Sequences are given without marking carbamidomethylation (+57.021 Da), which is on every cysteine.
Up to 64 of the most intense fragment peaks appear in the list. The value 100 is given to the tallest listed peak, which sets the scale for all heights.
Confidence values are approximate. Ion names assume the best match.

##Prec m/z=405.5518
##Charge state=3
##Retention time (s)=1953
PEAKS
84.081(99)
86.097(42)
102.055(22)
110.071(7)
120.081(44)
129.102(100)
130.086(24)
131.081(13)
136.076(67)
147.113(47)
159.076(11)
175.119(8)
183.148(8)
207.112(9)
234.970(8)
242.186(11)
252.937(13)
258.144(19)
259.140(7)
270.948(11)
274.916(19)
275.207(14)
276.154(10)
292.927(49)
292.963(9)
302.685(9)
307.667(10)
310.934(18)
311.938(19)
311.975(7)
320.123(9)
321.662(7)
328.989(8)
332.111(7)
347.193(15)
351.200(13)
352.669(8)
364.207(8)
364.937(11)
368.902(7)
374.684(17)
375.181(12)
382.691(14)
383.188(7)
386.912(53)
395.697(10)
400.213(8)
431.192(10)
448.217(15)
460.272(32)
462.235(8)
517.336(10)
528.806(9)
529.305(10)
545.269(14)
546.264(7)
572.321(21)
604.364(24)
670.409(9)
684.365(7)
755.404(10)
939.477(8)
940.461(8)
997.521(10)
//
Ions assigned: 147.113 (y1); 275.207 (y2); 517.336 (y4); 604.364 (y5); 302.685 (y5^2); 939.477 (y8); 448.217 (b4); 129.102 (y1-H2O); 130.086 (y1-NH3); 259.140 (b2-NH3); 431.192 (b4-NH3); 320.123 (internal FGD); 84.081 (Imm-K-NH3); 86.097 (Imm-L/I); 102.055 (Imm-E); 120.081 (Imm-F); 136.076 (Imm-Y)
Call: KFGDYSEIKK
How sure: high
Monoisotopic mass: 1213.6343 Da | Mass error: -0.6 ppm | Share of listed intensity explained: 48% | Backbone bonds with an ion: 6 of 9 | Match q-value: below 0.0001 | Protein: Thiol-disulfide oxidoreductase (BATR1942_14700, A0ABM5M0U6) | Taxon: Bacillus atrophaeus | Measured neutral mass: 1213.634 Da
Likely also present: ASERTPILAEK (3+), giving 159.076 (b2); 276.154 (y2); 347.193 (y3); 460.272 (y4); 545.269 (b5); 670.409 (y6); 755.404 (b7)

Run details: The sample originates from Bacillus atrophaeus ATCC 9372. The sample: strain: ATCC 9372; material: spores; extract: SDS-PAGE single band, trypsin digest. The enzyme used for digestion was trypsin. Acquired on Q Exactive HF.